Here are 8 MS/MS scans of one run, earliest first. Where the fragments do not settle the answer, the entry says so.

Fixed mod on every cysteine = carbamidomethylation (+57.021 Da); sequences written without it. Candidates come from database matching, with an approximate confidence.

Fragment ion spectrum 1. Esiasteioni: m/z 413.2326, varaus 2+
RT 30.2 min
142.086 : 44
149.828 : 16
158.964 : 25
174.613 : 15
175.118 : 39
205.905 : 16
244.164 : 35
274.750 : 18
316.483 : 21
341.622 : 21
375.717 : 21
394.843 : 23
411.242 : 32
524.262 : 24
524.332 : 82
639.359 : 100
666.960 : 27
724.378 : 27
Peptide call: none found
Observed mass: 824.451 Da

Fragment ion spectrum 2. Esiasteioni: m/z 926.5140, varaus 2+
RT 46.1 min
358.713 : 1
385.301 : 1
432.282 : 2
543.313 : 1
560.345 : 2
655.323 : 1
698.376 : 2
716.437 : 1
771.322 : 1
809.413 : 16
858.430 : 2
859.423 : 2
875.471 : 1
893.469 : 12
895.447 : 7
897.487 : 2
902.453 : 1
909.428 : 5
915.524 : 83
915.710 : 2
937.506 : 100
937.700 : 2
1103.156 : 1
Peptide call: unassigned
Observed mass: 1851.013 Da

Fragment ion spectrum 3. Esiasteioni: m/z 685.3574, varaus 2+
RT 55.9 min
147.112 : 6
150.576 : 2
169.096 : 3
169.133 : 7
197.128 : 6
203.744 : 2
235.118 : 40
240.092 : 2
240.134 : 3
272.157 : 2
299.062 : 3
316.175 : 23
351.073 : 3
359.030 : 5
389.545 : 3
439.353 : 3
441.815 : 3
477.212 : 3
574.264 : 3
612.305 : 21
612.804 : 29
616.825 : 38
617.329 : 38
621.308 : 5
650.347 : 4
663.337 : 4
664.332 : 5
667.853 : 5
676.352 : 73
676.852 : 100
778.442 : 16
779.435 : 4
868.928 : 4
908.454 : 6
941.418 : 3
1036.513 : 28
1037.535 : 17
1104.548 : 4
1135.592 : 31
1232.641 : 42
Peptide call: no reliable match
Observed mass: 1368.700 Da

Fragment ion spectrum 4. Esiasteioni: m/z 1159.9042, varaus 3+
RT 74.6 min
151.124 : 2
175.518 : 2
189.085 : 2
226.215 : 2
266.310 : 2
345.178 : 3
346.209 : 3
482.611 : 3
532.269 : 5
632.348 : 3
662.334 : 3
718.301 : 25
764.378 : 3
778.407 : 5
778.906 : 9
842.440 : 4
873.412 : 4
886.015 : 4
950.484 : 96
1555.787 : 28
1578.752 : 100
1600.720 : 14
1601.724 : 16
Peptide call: unassigned
Observed mass: 3476.691 Da

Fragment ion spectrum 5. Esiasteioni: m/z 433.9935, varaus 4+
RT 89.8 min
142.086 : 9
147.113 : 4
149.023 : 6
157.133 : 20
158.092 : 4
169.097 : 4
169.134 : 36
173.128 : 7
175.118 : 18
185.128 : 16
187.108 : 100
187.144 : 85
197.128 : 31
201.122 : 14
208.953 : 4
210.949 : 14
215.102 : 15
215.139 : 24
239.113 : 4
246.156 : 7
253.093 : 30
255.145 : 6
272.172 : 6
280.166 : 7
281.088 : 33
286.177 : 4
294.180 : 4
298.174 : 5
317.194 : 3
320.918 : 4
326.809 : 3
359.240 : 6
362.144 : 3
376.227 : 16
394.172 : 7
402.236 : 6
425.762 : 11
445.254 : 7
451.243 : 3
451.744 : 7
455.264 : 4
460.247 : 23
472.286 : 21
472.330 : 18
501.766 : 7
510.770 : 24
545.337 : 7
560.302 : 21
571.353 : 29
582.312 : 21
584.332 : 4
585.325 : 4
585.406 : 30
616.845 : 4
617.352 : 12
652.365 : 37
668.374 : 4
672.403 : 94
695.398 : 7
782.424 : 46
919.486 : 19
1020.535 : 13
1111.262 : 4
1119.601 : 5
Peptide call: no peptide assigned
Observed mass: 1731.945 Da

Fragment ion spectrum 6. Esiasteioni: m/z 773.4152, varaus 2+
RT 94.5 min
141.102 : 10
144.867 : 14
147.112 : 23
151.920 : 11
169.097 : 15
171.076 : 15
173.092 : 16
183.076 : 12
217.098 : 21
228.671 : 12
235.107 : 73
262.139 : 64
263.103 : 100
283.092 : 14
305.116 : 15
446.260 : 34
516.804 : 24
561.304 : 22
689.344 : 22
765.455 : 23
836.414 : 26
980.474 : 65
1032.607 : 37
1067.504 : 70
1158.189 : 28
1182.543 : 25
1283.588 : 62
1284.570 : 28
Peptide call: no confident match
Observed mass: 1544.816 Da

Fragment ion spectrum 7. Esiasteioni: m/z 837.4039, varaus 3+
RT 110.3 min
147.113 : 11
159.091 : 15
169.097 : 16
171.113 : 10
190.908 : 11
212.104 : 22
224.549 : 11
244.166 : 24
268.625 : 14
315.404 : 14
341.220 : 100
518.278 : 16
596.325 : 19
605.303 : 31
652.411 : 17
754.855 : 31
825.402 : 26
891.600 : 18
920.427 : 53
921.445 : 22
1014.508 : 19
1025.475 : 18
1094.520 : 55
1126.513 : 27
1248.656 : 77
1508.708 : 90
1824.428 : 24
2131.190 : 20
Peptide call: GIISWNPAYPADVTAEGGDGHQVR 90%
Monoisotopic mass: 2509.1986 Da; Observed mass: 2509.190 Da
Peak annotations: 596.33 is y5; 825.40 is y8; 1025.48 is y10; 1126.51 is y11; 1508.71 is y15; 754.86 is y15²⁺; 920.43 is y18²⁺; 171.11 is b2; 159.09 is immonium W

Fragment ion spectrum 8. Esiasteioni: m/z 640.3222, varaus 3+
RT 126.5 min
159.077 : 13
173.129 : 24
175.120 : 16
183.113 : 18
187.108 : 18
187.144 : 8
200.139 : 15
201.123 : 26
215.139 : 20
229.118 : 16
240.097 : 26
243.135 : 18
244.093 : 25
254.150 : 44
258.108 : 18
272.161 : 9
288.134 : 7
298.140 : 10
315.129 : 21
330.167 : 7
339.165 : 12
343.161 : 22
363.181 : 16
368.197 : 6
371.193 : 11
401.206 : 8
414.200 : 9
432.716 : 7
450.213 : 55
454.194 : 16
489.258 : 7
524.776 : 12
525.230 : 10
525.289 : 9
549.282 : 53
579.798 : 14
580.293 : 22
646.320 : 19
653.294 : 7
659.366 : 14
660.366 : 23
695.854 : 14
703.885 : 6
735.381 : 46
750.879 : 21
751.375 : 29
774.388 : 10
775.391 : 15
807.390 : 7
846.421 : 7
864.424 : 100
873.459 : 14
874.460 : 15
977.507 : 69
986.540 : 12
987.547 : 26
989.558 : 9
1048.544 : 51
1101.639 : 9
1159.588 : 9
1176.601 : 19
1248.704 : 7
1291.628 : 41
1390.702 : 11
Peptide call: not identified
Observed mass: 1917.945 Da

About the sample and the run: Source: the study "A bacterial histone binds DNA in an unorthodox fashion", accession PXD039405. The study tests whether the histone-fold protein Bd0055 is an abundant chromatin component in the predatory bacterium Bdellovibrio bacteriovorus. Label-free proteomics was done on whole cell extracts of attack-phase cells and on sucrose-gradient fractions (soluble top fraction versus nucleoid fraction) to measure protein abundance and nucleoid enrichment. This deposit holds whole cell extract runs and top-fraction runs, each in duplicate. Recorded for this sample: organism: Bdellovibrio bacteriovorus; material: cells; extract: whole cell extract; method: Q Exactive, HCD, 120 min gradient. The protein sample was treated with trypsin for digestion. The fragments were produced by HCD.